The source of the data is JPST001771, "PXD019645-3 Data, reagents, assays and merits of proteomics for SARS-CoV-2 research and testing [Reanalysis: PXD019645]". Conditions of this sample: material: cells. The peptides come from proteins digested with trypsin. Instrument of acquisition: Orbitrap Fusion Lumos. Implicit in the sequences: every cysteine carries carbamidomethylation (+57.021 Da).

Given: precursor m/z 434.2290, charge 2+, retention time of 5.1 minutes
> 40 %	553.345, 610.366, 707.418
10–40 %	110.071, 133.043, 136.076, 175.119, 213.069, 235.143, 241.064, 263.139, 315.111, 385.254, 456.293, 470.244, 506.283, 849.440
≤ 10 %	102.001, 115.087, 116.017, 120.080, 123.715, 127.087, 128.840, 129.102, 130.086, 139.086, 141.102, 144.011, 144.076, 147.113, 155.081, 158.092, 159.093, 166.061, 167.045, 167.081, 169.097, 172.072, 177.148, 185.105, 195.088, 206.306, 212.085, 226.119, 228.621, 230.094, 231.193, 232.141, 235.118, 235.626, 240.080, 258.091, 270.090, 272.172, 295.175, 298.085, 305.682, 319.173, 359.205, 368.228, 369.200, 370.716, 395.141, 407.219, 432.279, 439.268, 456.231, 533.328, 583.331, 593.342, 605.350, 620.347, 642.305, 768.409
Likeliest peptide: CPGPAPLR (confidence 0.99)
Monoisotopic mass: 866.4433 Da | Precursor mass error: +0.2 ppm | Share of listed intensity explained: 58% | Cleavages seen: 6 of 7 | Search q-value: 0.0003 | Order not shown by the fragments: P6-L7
Peak assignments: internal PG-CO = 127.087, a1 = 133.043, internal PA-CO = 141.102, internal PG = 155.081, y1-NH3 = 158.092, internal PA = 169.097, y1 = 175.119, internal GPA = 226.119, a2 = 230.094, b2-H2O = 240.080, b2 = 258.091, b3 = 315.111, y3-NH3 = 368.228, y3 = 385.254, y4-NH3 = 439.268, y4 = 456.293, y5 = 553.345, y6-NH3 = 593.342, y6 = 610.366, y7 = 707.418